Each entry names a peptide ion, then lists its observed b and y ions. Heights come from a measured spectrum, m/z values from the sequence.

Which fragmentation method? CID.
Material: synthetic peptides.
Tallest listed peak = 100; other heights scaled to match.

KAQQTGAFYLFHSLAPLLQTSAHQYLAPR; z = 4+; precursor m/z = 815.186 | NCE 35
272.172 8% "y2"; 310.182 3% "y5++"; 328.198 3% "b3"; 343.209 7% "y3"; 348.186 1% "y9+++";
381.868 2% "y10+++"; 416.719 3% "b8++"; 424.555 3% "y11+++"; 442.741 7% "y7++"; 456.257 9% "b4";
462.249 2% "y12+++"; 464.907 2% "b12+++"; 478.259 3% "y8++"; 493.917 2% "b13+++"; 498.251 3% "b9++";
499.944 1% "y13+++"; 521.775 5% "y9++"; 531.612 3% "b14+++"; 532.295 3% "y14+++"; 554.793 5% "b10++";
555.291 8% "b15+++"; 555.974 5% "y15+++"; 557.304 5% "b5"; 572.299 9% "y10++"; 587.642 5% "b16+++";
593.669 4% "y16+++"; 614.326 5% "b6"; 619.356 25% "y5"; 622.679 9% "y17+++"; 625.337 6% "b17+++";
628.327 11% "b11++"; 636.328 7% "y11++"; 663.031 11% "b18+++"; 668.366 40% "y18+++"; 685.363 10% "b7";
692.870 12% "y12++"; 696.857 35% "b12++"; 705.718 6% "b19+++"; 717.388 20% "y19+++"; 739.400 17% "b20+++";
740.373 52% "b13++"; 747.415 34% "y6"; 749.412 28% "y13++"; 755.083 12% "y20+++"; 768.411 9% "b21+++";
796.915 67% "b14++"; 797.939 100% "y14++"; 832.431 49% "b8"; 833.457 63% "y15++"; 837.776 10% "b23+++";
858.460 16% "y22+++"; 880.960 25% "b16++"; 882.139 8% "y23+++"; 884.474 28% "y7"; 889.999 34% "y16++";
901.146 31% "y24+++"; 933.515 86% "y17++"; 934.829 57% "y25+++"; 937.502 32% "b17++"; 955.511 21% "y8";
972.512 45% "b26+++"; 977.515 26% "y26+++"; 994.044 23% "b18++"; 995.495 32% "b9"; 996.191 21% "b27+++";
1002.045 62% "y18++"; 1020.201 27% "y27+++"; 1028.542 11% "b28+++"; 1042.543 27% "y9"; 1043.880 54% "y28+++";
1058.073 14% "b19++"; 1075.579 22% "y19++"; 1108.579 30% "b10"; 1132.121 4% "y20++"; 1143.591 17% "y10";
1152.113 4% "b21++"; 1187.631 11% "b22++"; 1213.653 4% "y21++"; 1255.647 27% "b11"; 1256.161 22% "b23++";
1271.649 8% "y11"; 1287.187 2% "y22++"; 1320.190 3% "b24++"; 1351.216 2% "y24++"; 1384.733 3% "y12";
1392.706 2% "b12"; 1465.769 3% "y26++"; 1497.817 1% "y13"; 1594.870 5% "y14"

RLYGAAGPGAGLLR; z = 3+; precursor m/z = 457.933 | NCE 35
175.119 8% "y1"; 288.203 6% "y2"; 316.679 7% "b6++"; 342.214 100% "y7++"; 345.190 18% "b7++";
370.724 38% "y8++"; 393.716 8% "b8++"; 401.287 9% "y3"; 406.243 8% "y9++"; 422.227 30% "b9++";
433.256 3% "b3"; 441.761 9% "y10++"; 486.257 11% "b11++"; 490.277 1% "b4"; 529.346 9% "y5";
542.799 8% "b12++"; 561.314 10% "b5"; 586.367 18% "y6"; 599.341 5% "b13++"; 632.352 18% "b6";
683.420 20% "y7"; 689.373 45% "b7"; 740.441 4% "y8"; 843.447 4% "b9"

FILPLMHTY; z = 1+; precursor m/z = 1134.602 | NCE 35
420.188 13% "y3"; 471.297 2% "b4"; 551.228 7% "y4"; 584.381 3% "b5"; 664.312 2% "y5";
715.421 14% "b6"; 761.365 100% "y6"; 852.480 55% "b7"; 874.449 29% "y7"; 953.528 91% "b8"

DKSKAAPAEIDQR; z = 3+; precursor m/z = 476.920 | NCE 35
175.119 6% "y1"; 209.606 6% "y3++"; 244.129 7% "b2"; 266.148 11% "y4++"; 301.169 1% "b6++";
303.178 100% "y2"; 331.161 4% "b3"; 349.695 7% "b7++"; 366.188 1% "y6++"; 385.214 17% "b8++";
414.714 51% "y7++"; 418.204 60% "y3"; 450.233 63% "y8++"; 459.256 13% "b4"; 485.751 1% "y9++";
506.277 27% "b10++"; 530.293 6% "b5"; 531.289 61% "y4"; 549.799 4% "y10++"; 563.791 76% "b11++";
593.315 93% "y11++"; 601.330 33% "b6"; 627.820 7% "b12++"; 657.362 1% "y12++"; 660.331 37% "y5";
731.368 14% "y6"; 769.420 11% "b8"; 828.421 9% "y7"; 898.463 13% "b9"; 899.458 7% "y8";
970.495 3% "y9"

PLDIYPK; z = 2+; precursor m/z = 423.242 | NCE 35
147.113 3% "y1"; 211.144 19% "b2"; 244.166 23% "y2"; 326.171 24% "b3"; 407.229 8% "y3";
439.255 7% "b4"; 520.313 17% "y4"; 602.318 12% "b5"; 635.340 100% "y5"; 699.371 3% "b6";
748.424 31% "y6"

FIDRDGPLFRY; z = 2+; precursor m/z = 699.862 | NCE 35
261.160 1% "b2"; 338.182 2% "y2"; 376.187 1% "b3"; 376.708 2% "y6++"; 401.198 2% "b7++";
457.740 1% "b8++"; 485.251 3% "y3"; 512.272 58% "y8++"; 532.288 7% "b4"; 569.786 3% "y9++";
609.325 21% "b10++"; 626.328 1% "y10++"; 647.315 93% "b5"; 704.336 2% "b6"; 752.409 100% "y6";
801.389 1% "b7"; 867.436 8% "y7"; 914.473 10% "b8"; 1061.542 7% "b9"

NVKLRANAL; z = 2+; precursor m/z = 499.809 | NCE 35
203.139 3% "y2"; 214.119 14% "b2"; 228.152 1% "b4++"; 342.214 4% "b3"; 388.219 1% "y4";
393.253 100% "y7++"; 398.743 10% "b7++"; 434.262 19% "b8++"; 442.787 18% "y8++"; 455.298 10% "b4";
544.320 30% "y5"; 611.399 6% "b5"; 657.404 85% "y6"; 682.436 4% "b6"; 785.499 97% "y7";
796.479 3% "b7"; 867.516 2% "b8"

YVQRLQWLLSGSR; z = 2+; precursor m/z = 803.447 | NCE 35
262.151 1% "y2"; 263.139 5% "b2"; 319.172 4% "y3"; 391.198 4% "b3"; 406.204 28% "y4";
409.730 2% "y7++"; 473.759 3% "y8++"; 487.764 2% "b7++"; 519.289 39% "y5"; 530.301 13% "y9++";
544.306 8% "b8++"; 547.299 28% "b4"; 600.848 4% "b9++"; 608.352 14% "y10++"; 632.373 45% "y6";
644.364 7% "b10++"; 660.383 16% "b5"; 672.381 20% "y11++"; 716.391 1% "b12++"; 721.915 7% "y12++";
788.441 59% "b6"; 818.452 60% "y7"; 946.510 76% "y8"; 974.521 28% "b7"; 1059.595 100% "y9";
1087.605 46% "b8"; 1200.689 55% "b9"; 1287.721 16% "b10"; 1344.742 7% "b11"; 1431.774 19% "b12"